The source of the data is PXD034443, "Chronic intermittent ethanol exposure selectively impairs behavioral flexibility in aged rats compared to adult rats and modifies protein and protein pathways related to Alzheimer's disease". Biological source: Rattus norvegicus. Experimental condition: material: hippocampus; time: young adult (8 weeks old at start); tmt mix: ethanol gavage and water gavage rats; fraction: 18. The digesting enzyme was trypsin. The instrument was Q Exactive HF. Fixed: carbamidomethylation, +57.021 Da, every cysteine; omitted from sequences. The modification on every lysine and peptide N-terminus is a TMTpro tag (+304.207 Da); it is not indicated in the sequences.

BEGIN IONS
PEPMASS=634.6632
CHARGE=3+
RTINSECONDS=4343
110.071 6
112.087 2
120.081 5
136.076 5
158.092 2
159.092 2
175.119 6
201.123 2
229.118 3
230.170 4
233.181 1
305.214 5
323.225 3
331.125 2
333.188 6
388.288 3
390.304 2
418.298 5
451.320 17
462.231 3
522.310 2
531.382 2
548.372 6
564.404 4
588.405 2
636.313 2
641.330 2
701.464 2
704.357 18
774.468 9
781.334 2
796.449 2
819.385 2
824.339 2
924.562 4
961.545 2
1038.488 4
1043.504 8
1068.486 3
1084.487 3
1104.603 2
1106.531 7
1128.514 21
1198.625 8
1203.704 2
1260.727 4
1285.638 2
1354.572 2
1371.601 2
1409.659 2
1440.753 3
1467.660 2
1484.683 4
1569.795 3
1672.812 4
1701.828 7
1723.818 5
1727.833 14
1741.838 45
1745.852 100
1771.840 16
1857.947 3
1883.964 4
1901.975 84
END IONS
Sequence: ILGADTSVDLEETGR and a sodium ion in place of a proton (+21.982 Da), position not fixed by the fragments (90%)
Neutral mass: 1900.968 Da
Annotated peaks:
immonium R-17 112.087
y1-17 158.092
y1 175.119
cleaved tag 305.214
y3 333.188
a1 390.304
b1 418.298
y4 462.231
b2 531.382
b3 588.405
y6 704.357
b5 796.449
y7 819.385
y10 1106.531
b9 1198.625
y13-17 1354.572
y13 1371.601
b11 1440.753
y14-17 1467.660
y14 1484.683
b12 1569.795
prec 1901.975